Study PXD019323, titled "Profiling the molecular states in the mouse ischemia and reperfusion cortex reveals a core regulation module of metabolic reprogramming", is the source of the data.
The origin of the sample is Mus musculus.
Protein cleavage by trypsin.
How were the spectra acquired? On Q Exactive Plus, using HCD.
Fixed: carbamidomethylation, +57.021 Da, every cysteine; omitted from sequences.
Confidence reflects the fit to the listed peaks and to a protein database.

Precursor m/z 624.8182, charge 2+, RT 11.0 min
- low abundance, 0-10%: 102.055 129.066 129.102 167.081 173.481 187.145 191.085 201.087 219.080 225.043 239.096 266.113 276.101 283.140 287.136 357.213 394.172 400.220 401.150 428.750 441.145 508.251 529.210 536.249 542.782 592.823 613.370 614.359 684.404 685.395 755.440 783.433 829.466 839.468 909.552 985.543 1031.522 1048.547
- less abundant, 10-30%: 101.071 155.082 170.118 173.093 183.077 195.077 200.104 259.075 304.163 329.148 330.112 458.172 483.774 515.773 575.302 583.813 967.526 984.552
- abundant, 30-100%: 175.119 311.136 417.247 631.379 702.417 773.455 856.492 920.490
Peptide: EAQM[Oxidation]AAK[hydroxyisobutyryl]LER - 90%
Modified residues: oxidation on M4 and hydroxyisobutyrylation on K7
Chemical formula: C51H89N15O19S
Calculated mass: 1247.6180 Da
Intensity explained: 76%
Bonds covered: 8 of 9
Protein match: Stathmin (Stmn1, P54227)
Protein's organism: Mus musculus
Neutral mass: 1247.622 Da
Order not shown by the fragments: E1-A2
Marked peaks: 101.071 -> imm(Q), 102.055 -> a1, 173.093 -> a2, 175.119 -> y1, 183.077 -> b2-18, 191.085 -> M[Oxidation]A-28 internal, 200.104 -> AQ internal, 201.087 -> b2, 219.080 -> M[Oxidation]A internal, 276.101 -> QM[Oxidation] internal, 287.136 -> y2-17, 304.163 -> y2, 311.136 -> b3-18, 329.148 -> b3, 357.213 -> AAK[hydroxyisobutyryl] internal, 400.220 -> y3-17, 417.247 -> y3, 458.172 -> b4-18, 515.773 -> y8-18(2+), 529.210 -> b5-18, 592.823 -> p-64(2+), 613.370 -> y4-18, 614.359 -> y4-17, 631.379 -> y4, 684.404 -> y5-18, 685.395 -> y5-17, 702.417 -> y5, 755.440 -> y6-18, 773.455 -> y6, 856.492 -> y7-64, 920.490 -> y7, 984.552 -> y8-64, 1031.522 -> y8-17, 1048.547 -> y8